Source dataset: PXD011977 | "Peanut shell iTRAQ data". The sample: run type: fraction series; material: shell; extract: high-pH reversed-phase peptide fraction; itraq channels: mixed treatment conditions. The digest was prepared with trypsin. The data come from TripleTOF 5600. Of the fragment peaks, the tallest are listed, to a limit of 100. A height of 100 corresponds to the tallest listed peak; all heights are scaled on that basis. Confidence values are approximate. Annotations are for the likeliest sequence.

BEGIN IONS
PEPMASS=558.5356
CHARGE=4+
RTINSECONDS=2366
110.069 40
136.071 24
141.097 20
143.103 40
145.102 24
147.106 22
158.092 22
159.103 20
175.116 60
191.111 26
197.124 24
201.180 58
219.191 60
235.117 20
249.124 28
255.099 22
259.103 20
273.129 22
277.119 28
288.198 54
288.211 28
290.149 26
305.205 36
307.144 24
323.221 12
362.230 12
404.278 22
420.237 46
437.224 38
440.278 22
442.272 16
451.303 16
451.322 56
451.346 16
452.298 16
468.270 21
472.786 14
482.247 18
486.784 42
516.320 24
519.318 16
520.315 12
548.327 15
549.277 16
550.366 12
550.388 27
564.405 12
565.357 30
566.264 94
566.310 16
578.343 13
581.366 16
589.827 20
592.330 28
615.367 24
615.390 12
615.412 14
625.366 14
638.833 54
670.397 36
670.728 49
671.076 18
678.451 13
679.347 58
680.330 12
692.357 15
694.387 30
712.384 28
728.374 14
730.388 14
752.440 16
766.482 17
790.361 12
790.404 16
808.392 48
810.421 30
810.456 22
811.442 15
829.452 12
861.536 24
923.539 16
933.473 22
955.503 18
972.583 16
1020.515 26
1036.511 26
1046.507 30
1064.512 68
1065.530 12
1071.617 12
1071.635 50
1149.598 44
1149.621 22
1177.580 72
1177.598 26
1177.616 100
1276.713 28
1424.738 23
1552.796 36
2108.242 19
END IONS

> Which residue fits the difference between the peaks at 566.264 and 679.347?
Gap 113.083: leucine or isoleucine (L/I), residue mass 113.084.

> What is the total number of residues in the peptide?
Peptide length = 15 residues.

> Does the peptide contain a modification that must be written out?
Yes, this peptide carries an iTRAQ 8-plex tag on the N-terminus.

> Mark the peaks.
y1: 175.116
y2: 290.149
y3: 437.224
y4: 566.264
y5: 679.347
y6: 808.392
b1: 420.237
b2: 549.277
b5^2+: 482.247
b6: 1064.512
b7: 1177.598
b8^2+: 638.833
b9^2+: 712.384
b10: 1552.796
y1-17: 158.092
y6-18: 790.361
y8-18: 1036.511
y9-18: 1149.598
b6-18: 1046.507
b14-17^2+: 1020.515
a7: 1149.621

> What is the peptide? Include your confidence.
(itraq8)-DEREETLVFEIEFDR (prob. 0.99)

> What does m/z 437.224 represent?
The peak at m/z 437.224 comes from y3, that is, the last 3 residues (FDR), charge 1+.

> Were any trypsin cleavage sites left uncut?
1 skipped, after R3.